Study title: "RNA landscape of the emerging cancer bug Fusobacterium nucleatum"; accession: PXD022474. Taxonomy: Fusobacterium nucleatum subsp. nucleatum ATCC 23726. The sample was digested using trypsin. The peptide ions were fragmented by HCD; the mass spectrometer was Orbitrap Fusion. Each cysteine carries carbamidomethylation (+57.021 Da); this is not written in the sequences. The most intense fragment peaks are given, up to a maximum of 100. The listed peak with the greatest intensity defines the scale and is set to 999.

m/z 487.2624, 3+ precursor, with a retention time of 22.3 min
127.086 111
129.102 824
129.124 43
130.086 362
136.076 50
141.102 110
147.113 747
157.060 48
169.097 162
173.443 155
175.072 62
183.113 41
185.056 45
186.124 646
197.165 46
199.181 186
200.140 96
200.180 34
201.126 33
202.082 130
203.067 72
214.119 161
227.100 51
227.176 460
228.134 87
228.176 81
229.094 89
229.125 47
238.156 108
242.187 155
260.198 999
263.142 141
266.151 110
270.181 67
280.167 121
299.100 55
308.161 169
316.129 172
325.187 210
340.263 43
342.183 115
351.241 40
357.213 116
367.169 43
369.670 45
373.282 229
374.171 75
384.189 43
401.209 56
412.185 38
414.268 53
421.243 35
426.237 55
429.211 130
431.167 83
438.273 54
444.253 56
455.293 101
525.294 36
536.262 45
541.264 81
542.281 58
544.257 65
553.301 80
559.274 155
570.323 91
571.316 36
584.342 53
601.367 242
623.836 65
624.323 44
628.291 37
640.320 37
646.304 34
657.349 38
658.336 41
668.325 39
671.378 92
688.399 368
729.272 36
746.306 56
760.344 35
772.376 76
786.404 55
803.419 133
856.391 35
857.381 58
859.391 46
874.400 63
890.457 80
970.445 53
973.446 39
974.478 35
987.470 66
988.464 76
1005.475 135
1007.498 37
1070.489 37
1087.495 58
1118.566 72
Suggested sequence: NVKIDSDSNNIIK
Posterior probability: 99%
Theoretical neutral mass: 1458.7678 Da
Mass error: -1.7 ppm
Bonds covered: 11 of 12
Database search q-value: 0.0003
Protein's organism: Fusobacterium nucleatum
Matched peaks:
* 260.198 = y2
* 129.102 = y1-H2O
* 147.113 = y1
* 186.124 = a2
* 227.176 = int(II)
* 688.399 = y6
* 130.086 = y1-NH3
* 601.367 = y5
* 373.282 = y3
* 325.187 = b3-NH3
* 199.181 = int(II-CO)
* 214.119 = b2
* 242.187 = y2-H2O
* 1005.475 = y9
* 803.419 = y7
* 429.211 = int(SNNI)
* 202.082 = int(SN)
* 357.213 = int(KID)
* 455.293 = b4
* 200.140 = int(NI-CO)
* 671.378 = y6-NH3
* 570.323 = b5
* 229.094 = int(NN)
* 228.134 = int(NI)
* 228.176 = int(II) isotope
* 890.457 = y8
* 553.301 = b5-NH3
* 772.376 = b7
* 988.464 = y9-NH3
* 1118.566 = y10
* 203.067 = int(DS)
* 987.470 = y9-H2O
* 623.836 = y11++
* 544.257 = b10++
* 175.072 = int(DS-CO)
* 1087.495 = b10
* 786.404 = y7-NH3
* 438.273 = b4-NH3
* 584.342 = y5-NH3
* 185.056 = int(DS-H2O)
* 973.446 = b9
* 657.349 = b6
* 1070.489 = b10-NH3
* 640.320 = b6-NH3